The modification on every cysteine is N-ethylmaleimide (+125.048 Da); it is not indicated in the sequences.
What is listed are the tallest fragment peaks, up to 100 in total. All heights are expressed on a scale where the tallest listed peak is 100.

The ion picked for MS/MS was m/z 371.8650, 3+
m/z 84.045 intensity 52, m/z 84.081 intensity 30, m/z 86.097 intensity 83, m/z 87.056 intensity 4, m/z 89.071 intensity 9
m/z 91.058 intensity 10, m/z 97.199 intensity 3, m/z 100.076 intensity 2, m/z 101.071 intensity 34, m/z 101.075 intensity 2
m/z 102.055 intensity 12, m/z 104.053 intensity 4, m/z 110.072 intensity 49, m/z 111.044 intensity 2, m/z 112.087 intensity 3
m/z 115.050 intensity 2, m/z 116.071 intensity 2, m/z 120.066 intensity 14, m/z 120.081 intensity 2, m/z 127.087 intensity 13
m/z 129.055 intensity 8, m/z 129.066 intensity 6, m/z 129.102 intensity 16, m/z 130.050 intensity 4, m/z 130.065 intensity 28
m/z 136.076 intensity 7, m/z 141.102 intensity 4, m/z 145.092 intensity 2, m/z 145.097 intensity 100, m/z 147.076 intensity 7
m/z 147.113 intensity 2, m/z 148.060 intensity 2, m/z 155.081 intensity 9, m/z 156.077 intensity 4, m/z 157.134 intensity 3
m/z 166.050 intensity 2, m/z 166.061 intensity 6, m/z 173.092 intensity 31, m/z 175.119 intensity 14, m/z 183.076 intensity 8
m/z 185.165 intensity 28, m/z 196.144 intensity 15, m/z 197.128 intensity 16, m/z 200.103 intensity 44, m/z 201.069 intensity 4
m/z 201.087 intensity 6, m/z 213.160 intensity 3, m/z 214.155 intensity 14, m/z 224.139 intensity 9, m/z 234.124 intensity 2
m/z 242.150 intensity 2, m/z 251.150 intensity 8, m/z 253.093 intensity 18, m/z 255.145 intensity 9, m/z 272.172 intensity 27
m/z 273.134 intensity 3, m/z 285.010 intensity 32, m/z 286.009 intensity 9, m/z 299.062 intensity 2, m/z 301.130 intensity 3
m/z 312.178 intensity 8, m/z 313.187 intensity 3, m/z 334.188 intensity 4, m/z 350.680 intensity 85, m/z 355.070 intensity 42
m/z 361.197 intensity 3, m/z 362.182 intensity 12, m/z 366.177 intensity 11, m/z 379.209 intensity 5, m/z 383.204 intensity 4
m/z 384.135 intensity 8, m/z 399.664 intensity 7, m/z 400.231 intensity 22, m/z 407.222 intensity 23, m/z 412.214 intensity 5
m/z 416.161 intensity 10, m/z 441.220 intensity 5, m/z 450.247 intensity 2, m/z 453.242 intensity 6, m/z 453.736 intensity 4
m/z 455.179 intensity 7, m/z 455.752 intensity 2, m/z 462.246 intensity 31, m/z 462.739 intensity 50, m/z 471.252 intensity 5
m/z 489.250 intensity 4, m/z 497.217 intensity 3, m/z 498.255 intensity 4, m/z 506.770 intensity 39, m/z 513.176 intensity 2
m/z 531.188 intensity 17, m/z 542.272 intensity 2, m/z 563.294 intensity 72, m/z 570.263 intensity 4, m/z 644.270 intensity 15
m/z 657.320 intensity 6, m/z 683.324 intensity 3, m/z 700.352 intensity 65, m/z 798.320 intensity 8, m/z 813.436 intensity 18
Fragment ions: 175.119 y1, 272.172 y2, 400.231 y3, 563.294 y4, 700.352 y5, 350.680 y5²⁺, 813.436 y6, 407.222 y6²⁺, 471.252 y7²⁺, 506.770 y8²⁺, 173.092 b2, 255.145 y2-NH3, 383.204 y3-NH3, 683.324 y5-NH3, 462.739 y7-NH3²⁺, 498.255 y8-NH3²⁺, 155.081 b2-H2O, 145.097 a2, 200.103 internal AQ, 214.155 internal QI-CO, 242.150 internal QI, 251.150 internal IH, 273.134 internal HY-CO, 301.130 internal HY, 313.187 internal AQI, 379.209 internal QIH, 450.247 internal AQIH, 542.272 internal QIHY, 84.045 imm(Q-NH3), 86.097 imm(L/I), 101.071 imm(Q), 110.072 imm(H), 112.087 imm(R-NH3), 136.076 imm(Y)
First choice: TAQIHYQPR (confidence 99%)
Chemical formula: C49H76N16O14
Monoisotopic mass: 1112.5727 Da
Precursor mass error: +0.4 ppm
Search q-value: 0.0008
Peptide ends: one end was not made by the enzyme

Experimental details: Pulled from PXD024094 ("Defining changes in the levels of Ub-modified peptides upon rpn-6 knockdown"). The sample analysed here came from Caenorhabditis elegans. Sample details: material: whole worms; genotype: wild type; time: day 5 of adulthood; extract: diGly (K-ε-GG) peptide enrichment; treatment: vector RNAi (control). Enzymatic digestion was performed using trypsin. Acquisition details: instrument Q Exactive HF, fragmentation HCD.